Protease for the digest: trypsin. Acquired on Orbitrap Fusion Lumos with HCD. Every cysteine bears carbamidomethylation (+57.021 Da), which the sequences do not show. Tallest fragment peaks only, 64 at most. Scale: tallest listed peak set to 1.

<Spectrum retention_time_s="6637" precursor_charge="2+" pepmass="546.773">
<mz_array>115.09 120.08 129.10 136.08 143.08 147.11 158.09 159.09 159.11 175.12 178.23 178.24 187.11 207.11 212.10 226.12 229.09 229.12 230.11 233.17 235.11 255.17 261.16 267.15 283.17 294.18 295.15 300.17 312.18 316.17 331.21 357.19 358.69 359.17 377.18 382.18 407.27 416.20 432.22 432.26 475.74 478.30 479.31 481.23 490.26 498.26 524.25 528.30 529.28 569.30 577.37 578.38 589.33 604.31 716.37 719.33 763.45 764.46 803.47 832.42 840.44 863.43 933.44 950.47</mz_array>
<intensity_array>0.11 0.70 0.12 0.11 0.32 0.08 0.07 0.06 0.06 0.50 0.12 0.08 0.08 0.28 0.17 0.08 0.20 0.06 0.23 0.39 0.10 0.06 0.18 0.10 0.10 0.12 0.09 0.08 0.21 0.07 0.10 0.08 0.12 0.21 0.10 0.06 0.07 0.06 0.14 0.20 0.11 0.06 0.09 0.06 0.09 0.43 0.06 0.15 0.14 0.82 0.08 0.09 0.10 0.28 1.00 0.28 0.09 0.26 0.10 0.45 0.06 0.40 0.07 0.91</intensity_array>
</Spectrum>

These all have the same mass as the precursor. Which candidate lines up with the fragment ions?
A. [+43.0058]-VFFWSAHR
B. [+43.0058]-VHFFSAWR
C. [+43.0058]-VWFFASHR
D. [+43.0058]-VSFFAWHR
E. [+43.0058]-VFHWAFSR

Best fit: D
Matched fragment ions of the b and y series: 5 for A, 4 for B, 5 for C, 14 for D and 5 for E.

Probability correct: 90%
What each peak is: 716.37 = y5 | 950.47 = y7 | 569.30 = y4 | 120.08 = Imm-F | 175.12 = y1 | 498.26 = y3 | 863.43 = y6 | 143.08 = b1 | 207.11 = int SF-CO | 230.11 = b2 | 312.18 = y2 | 359.17 = b3-H2O | 212.10 = b2-H2O | 432.22 = y6++ | 358.69 = y5++ | 115.09 = a1 | 475.74 = y7++ | 377.18 = b3 | 235.11 = int SF | 295.15 = y2-NH3 | 933.44 = y7-NH3 | 158.09 = y1-NH3 | 382.18 = int SFF | 159.09 = Imm-W | 481.23 = y3-NH3 | 524.25 = b4